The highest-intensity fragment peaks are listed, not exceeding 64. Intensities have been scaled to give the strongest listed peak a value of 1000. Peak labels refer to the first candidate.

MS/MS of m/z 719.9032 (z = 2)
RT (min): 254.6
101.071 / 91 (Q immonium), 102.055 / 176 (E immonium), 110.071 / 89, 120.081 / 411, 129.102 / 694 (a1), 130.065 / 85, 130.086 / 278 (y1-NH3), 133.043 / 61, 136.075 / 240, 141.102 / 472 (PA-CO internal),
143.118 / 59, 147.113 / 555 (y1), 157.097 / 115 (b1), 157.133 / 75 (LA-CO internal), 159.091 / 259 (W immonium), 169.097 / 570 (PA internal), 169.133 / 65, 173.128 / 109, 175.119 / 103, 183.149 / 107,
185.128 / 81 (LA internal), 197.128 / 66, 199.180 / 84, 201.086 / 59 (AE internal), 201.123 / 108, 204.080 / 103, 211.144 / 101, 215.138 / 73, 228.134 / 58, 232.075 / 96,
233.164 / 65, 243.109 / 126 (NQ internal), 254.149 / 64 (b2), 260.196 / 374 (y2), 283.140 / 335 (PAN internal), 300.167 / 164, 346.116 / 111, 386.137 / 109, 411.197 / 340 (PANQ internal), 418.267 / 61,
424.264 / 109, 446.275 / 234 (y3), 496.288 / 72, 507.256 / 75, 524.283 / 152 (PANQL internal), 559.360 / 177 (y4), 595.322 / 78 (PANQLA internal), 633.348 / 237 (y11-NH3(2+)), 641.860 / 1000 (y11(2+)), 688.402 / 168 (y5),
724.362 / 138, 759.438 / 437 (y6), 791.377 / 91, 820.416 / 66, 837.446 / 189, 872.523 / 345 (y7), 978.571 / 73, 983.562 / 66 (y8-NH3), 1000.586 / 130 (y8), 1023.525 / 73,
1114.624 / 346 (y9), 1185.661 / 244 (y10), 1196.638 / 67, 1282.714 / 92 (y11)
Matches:
- (carb)-IPANQLAELWLK: near certain
Mods: carbamylation on the N-terminus
Calculated monoisotopic mass: 1437.7980 Da
Explained intensity: 71%
Backbone bonds with an ion: 11 of 11
Source protein: Myoferlin (MYOF, Q9NZM1)
Location: 682-693
Species: Homo sapiens
Neutral mass: 1437.792 Da
Order not shown by the fragments: none

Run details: The biological material was derived from Homo sapiens. Sample details: material: cell line; strain: TYKNUCP. Proteins were digested with trypsin. For these spectra the fragmentation method was HCD.